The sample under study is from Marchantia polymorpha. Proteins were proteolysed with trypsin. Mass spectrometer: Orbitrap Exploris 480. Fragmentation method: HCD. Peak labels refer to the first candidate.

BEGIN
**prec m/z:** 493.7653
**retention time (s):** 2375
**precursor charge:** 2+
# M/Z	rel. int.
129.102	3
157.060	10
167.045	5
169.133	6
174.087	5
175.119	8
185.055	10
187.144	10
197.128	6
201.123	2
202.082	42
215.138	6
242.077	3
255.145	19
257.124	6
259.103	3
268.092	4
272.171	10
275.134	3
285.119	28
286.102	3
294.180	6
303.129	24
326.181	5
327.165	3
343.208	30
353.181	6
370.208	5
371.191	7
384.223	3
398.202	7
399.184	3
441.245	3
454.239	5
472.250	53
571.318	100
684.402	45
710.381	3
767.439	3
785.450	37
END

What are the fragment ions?
y1 +R (175.119) | y2 +P (272.171) | y3 +A (343.208) | y4 +E (472.250) | y5 +V (571.318) | y6 +L (684.402) | y7 +T (785.450) | b2 +SN (202.082) | b3 +T (303.129) | y2-NH3 (255.145) | y3-NH3 (326.181) | y4-H2O (454.239) | y7-H2O (767.439) | y7-H2O++ (384.223) | y8-H2O++ (441.245) | b2-NH3 (185.055) | b3-H2O (285.119) | b3-NH3 (286.102) | b4-H2O (398.202) | b4-NH3 (399.184) | a2 (174.087) | a3 (275.134) | int TL-CO (187.144) | int TL-H2O (197.128) | int TL (215.138)

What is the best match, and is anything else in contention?
#1 SNTLVEAPR	high

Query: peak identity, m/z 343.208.
m/z: 343.208 | Ion: y3 | Description: the last 3 residues (APR), charge 1+